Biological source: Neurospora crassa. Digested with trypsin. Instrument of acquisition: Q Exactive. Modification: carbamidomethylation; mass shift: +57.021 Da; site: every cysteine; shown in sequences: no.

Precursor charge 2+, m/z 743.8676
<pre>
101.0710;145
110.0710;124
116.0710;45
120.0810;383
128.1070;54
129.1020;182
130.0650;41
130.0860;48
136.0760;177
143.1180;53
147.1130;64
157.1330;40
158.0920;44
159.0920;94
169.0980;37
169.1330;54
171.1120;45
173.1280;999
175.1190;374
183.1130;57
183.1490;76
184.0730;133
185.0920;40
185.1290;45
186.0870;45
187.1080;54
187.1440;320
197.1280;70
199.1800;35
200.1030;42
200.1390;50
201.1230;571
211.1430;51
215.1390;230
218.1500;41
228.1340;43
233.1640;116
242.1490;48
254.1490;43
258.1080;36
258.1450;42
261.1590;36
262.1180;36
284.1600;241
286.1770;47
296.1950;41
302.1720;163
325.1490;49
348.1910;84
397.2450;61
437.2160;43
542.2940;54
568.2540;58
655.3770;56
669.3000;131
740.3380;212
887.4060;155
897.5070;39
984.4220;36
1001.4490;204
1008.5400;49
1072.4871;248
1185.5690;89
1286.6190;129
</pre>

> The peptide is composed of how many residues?
Peptide length = 13 residues.

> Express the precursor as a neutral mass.
1485.721 Da, calculated as (m/z − 1.00728) × 2.

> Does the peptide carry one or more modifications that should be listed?
No.

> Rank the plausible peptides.
TVTLANFATMFDR (confidence 0.99)

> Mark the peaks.
120.0810 = imm(F), 157.1330 = int. LA-28, 158.0920 = y1-17, 173.1280 = a2, 175.1190 = y1, 183.1130 = b2-18, 185.1290 = int. LA, 186.0870 = int. AN, 187.1440 = int. TL-28, 197.1280 = int. TL-18, 201.1230 = b2, 215.1390 = int. TL, 262.1180 = int. NF, 284.1600 = b3-18, 286.1770 = int. TLA, 302.1720 = b3, 397.2450 = b4-18, 437.2160 = y3, 568.2540 = y4, 669.3000 = y5, 740.3380 = y6, 887.4060 = y7, 984.4220 = y8-17, 1001.4490 = y8, 1072.4871 = y9, 1185.5690 = y10, 1286.6190 = y11